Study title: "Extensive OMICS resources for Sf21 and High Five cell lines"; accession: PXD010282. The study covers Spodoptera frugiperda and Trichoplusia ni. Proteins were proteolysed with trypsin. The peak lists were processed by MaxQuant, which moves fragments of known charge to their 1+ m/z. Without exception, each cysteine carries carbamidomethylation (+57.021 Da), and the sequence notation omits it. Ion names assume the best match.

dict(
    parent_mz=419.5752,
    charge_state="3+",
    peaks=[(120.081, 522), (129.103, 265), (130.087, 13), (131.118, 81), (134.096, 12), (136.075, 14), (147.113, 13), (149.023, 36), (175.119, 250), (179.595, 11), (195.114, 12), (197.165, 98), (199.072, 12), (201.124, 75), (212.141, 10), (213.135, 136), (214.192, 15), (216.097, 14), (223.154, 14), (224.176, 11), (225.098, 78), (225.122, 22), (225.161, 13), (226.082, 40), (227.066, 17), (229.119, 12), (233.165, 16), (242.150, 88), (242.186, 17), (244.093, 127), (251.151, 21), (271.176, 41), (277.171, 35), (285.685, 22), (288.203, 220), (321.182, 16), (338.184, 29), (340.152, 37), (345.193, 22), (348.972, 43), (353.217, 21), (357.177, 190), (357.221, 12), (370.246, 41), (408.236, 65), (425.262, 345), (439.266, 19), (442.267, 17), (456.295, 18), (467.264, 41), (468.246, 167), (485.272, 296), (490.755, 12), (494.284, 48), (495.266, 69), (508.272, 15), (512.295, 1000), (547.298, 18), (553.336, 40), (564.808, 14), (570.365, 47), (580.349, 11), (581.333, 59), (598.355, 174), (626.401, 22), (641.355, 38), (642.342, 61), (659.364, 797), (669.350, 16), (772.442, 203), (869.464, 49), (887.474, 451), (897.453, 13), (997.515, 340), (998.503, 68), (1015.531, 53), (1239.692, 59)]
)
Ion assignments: 512.295 y4, 659.364 y5, 120.081 F immonium, 887.474 y7, 425.262 y3, 997.515 y8-H2O, 485.272 b4, 175.119 y1, 288.203 y2, 772.442 y6, 357.177 LQD internal, 598.355 b5, 468.246 b4-NH3, 213.135 y3++, 244.093 QD internal, 242.150 LQ internal, 225.098 SH internal, 201.124 DI-CO internal, 495.266 y4-NH3, 998.503 y8-NH3, 408.236 y3-NH3, 642.342 y5-NH3, 581.333 b5-NH3, 1015.531 y8, 869.464 y7-H2O, 494.284 y4-H2O, 570.365 a5, 370.246 b3, 271.176 y2-NH3, 467.264 b4-H2O, 641.355 y5-H2O, 338.184 SHI internal, 251.151 HI internal, 353.217 b3-NH3, 242.186 b2, 321.182 y5-H2O++, 508.272 y8++, 214.192 a2, 216.097 QD-CO internal, 564.808 y9++, 223.154 HI-CO internal, 225.161 b2-NH3, 229.119 DI internal, 224.176 b2-H2O, 580.349 b5-H2O
Top hit: KLQDIFSHIR (prob. 0.99)
Modified residues: none
Calculated mass: 1255.7037 Da
Bonds covered: 9 of 9
Observed mass: 1255.704 Da
Order taken from the database: none